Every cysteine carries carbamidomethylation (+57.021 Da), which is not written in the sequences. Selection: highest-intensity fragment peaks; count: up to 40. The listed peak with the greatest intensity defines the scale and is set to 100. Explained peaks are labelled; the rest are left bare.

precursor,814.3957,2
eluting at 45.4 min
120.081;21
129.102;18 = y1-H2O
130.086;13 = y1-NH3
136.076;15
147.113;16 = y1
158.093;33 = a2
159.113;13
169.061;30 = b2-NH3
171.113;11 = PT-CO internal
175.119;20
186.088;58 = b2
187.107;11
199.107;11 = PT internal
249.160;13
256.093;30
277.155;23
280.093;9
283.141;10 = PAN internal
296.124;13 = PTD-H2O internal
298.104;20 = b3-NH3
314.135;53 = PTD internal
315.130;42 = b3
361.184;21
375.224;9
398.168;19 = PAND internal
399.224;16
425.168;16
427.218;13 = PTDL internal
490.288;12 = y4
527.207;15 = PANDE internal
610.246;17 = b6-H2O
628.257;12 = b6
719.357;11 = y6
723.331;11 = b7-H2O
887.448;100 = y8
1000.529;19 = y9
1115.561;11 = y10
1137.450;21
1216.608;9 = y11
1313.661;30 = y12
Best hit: NAEPTDLPANDETIK
P(correct): 99%
Next best: nothing close
Theoretical neutral mass: 1626.7737 Da
Error: +1.9 ppm
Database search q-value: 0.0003
Protein's organism: Treponema denticola
Neutral mass: 1626.777 Da
Residues whose order the peaks leave open: N1-A2, P8-A9, N10-D11, E12-I14

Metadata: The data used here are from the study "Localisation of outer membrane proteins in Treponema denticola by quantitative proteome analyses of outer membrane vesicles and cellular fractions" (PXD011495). Source organism: Treponema denticola ATCC 35405. Sample details: strain: ATCC 35405. Protease for the digest: trypsin. Instrument: Q Exactive, HCD.